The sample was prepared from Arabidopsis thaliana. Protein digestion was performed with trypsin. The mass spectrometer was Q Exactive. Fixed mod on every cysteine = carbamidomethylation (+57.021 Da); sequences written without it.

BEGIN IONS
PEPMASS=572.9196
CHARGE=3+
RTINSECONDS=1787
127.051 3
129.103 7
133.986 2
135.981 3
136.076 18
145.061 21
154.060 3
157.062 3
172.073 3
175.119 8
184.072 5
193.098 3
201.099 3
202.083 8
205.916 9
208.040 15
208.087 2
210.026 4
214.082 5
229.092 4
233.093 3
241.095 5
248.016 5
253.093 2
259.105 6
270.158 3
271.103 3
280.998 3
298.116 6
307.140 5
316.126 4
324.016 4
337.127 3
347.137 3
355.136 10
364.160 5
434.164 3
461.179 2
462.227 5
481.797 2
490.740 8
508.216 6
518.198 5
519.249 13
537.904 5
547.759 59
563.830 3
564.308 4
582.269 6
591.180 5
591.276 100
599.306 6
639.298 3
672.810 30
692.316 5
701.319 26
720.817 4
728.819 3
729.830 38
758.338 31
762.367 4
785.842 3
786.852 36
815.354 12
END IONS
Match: SGGGGGYSGGGGSYGGGGGRR
Probability: 0.99
Could also be: nothing close
Modified residues: none | Theoretical neutral mass: 1715.7360 Da | Error: +0.6 ppm | Matched intensity: 76% | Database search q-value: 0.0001 | Neutral mass: 1715.737 Da | Order not fixed by the main ion series: S1-G2, G12-R20
Peak assignments: 127.051 [b2-H2O]; 136.076 [imm(Y)]; 145.061 [b2]; 172.073 [internal GGG]; 175.119 [y1]; 184.072 [b3-H2O]; 202.083 [b3]; 229.092 [internal GGGG]; 241.095 [b4-H2O]; 259.105 [b4]; 298.116 [b5-H2O]; 316.126 [b5]; 355.136 [b6-H2O]; 462.227 [y10²⁺]; 490.740 [y11²⁺]; 518.198 [b7-H2O]; 519.249 [y12²⁺]; 547.759 [y13²⁺]; 582.269 [y14-H2O²⁺]; 591.276 [y14²⁺]; 599.306 [y7-NH3]; 672.810 [y15²⁺]; 692.316 [y16-H2O²⁺]; 701.319 [y16²⁺]; 720.817 [y17-H2O²⁺]; 729.830 [y17²⁺]; 758.338 [y18²⁺]; 762.367 [y8-NH3]; 786.852 [y19²⁺]